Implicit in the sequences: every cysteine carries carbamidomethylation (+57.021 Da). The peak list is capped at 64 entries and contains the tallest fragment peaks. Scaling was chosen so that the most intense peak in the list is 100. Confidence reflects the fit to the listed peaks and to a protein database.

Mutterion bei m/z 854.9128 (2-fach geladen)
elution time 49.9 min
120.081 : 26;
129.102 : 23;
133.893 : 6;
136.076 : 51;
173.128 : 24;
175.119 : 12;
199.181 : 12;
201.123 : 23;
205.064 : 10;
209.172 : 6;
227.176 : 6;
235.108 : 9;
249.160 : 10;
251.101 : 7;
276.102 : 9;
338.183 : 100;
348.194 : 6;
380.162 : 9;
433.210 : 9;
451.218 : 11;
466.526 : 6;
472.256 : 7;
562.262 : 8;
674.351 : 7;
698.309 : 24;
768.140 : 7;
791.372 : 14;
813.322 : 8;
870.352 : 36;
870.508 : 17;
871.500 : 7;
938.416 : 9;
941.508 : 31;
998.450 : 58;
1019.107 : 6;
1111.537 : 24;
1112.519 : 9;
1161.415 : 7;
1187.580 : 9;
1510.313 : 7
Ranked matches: {"SLYSFIKGDTSGDYR": 0.99}
Mods: none
Formula: C76H113N19O26
Theoretical neutral mass: 1707.8104 Da
Explained intensity: 63%
Cleavages seen: 8 of 14
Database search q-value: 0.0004
Fragment assignments:
120.081 : 26 <Imm-F>;
129.102 : 23 <none>;
133.893 : 6 <none>;
136.076 : 51 <Imm-Y>;
173.128 : 24 <a2>;
175.119 : 12 <y1>;
199.181 : 12 <none>;
201.123 : 23 <b2>;
205.064 : 10 <none>;
209.172 : 6 <none>;
227.176 : 6 <none>;
235.108 : 9 <internal-SF>;
249.160 : 10 <none>;
251.101 : 7 <internal-YS>;
276.102 : 9 <none>;
338.183 : 100 <y2>;
348.194 : 6 <internal-SFI>;
380.162 : 9 <none>;
433.210 : 9 <b4-H2O>;
451.218 : 11 <b4>;
466.526 : 6 <none>;
472.256 : 7 <none>;
562.262 : 8 <none>;
674.351 : 7 <none>;
698.309 : 24 <y6>;
768.140 : 7 <none>;
791.372 : 14 <none>;
813.322 : 8 <none>;
870.352 : 36 <y8>;
870.508 : 17 <none>;
871.500 : 7 <none>;
938.416 : 9 <none>;
941.508 : 31 <none>;
998.450 : 58 <y9>;
1019.107 : 6 <none>;
1111.537 : 24 <y10>;
1112.519 : 9 <none>;
1161.415 : 7 <none>;
1187.580 : 9 <none>;
1510.313 : 7 <none>

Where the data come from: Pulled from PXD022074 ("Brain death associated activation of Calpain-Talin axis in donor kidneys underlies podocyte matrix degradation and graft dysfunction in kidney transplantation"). Sample origin: Homo sapiens. The sample: run type: fraction series; material: kidney cortex biopsy, pooled; fraction: gel slice 17. Cleavage enzyme: trypsin. Analysis was carried out on Q Exactive HF.